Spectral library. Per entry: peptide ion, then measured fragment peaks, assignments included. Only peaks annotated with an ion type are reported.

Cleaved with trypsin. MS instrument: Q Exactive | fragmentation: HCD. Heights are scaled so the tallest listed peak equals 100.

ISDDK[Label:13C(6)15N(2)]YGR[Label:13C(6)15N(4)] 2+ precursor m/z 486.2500
136.076   21 "imm(Y)"
173.129   24 "a2"
183.113   14 "b2-H2O"
185.128   85 "y1"
201.123   43 "b2"
242.150   24 "y2"
328.678   44 "y5++"
386.192   14 "y6++"
405.212   44 "y3"
429.706   73 "y7++"
477.237   30 "precursor-H2O++"
541.324   47 "y4"
656.345   35 "y5"
771.374   36 "y6"
840.389   10 "y7-H2O"
858.409   100 "y7"
Estimated probability: 99%

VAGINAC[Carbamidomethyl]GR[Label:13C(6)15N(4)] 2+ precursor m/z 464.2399
143.118   100 "a2"
171.113   47 "b2"
185.128   24 "y1"
228.135   32 "b3"
242.150   5 "y2"
285.155   5 "internal GIN"
402.179   13 "y3"
473.221   21 "y4"
570.235   6 "y5-NH3"
587.261   61 "y5"
757.367   62 "y7"
828.405   31 "y8"
Estimated probability: 99%

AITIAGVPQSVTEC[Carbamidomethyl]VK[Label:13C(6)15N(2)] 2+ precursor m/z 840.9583
157.134   13 "a2"
185.129   14 "b2"
187.145   14 "internal IT-CO"
215.139   5 "internal IT"
226.119   12 "internal PQ"
268.168   23 "b3-H2O"
286.176   30 "b3"
325.185   4 "internal VPQ"
341.221   5 "internal IAGV"
381.250   6 "b4-H2O"
399.263   4 "b4"
414.232   7 "y3"
528.266   4 "y9++"
644.315   7 "y5"
830.417   5 "y7"
1037.511   4 "y9-H2O"
1055.532   100 "y9"
1211.617   21 "y11"
1282.632   16 "y12"
Estimated probability: 99%